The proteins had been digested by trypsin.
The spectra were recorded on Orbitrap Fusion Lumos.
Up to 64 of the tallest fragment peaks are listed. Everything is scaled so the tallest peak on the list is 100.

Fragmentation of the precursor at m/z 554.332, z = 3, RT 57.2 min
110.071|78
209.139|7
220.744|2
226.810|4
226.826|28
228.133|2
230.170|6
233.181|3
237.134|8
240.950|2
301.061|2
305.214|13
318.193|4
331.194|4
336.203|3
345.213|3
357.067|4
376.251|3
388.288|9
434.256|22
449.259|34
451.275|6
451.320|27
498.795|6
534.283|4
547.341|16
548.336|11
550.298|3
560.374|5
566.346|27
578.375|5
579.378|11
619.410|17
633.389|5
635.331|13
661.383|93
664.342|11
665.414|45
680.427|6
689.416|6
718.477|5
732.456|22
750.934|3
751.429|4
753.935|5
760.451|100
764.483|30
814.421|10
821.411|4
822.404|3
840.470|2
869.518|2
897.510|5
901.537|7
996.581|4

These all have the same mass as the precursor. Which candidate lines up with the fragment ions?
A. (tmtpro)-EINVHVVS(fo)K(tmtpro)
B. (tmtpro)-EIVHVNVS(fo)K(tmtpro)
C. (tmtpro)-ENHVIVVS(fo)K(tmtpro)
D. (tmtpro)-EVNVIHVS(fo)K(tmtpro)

A, peptide (tmtpro)-EINVHVVS(fo)K(tmtpro). How many b and y ions match? 14 for A, 8 for B, 10 for C and 7 for D.

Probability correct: 90%
Ion assignments: 451.320 is y1, 566.346 is y2, 665.414 is y3, 764.483 is y4, 901.537 is y5, 451.275 is y5^2, 434.256 is b1, 547.341 is b2, 661.383 is b3, 760.451 is b4, 897.510 is b5, 449.259 is b5^2, 996.581 is b6, 498.795 is b6^2, 548.336 is y2-H2O, 633.389 is a3, 732.456 is a4, 869.518 is a5, 209.139 is internal-VH-CO, 228.133 is internal-IN, 237.134 is internal-VH, 336.203 is internal-VHV, 110.071 is H immonium, 305.214 is tag ion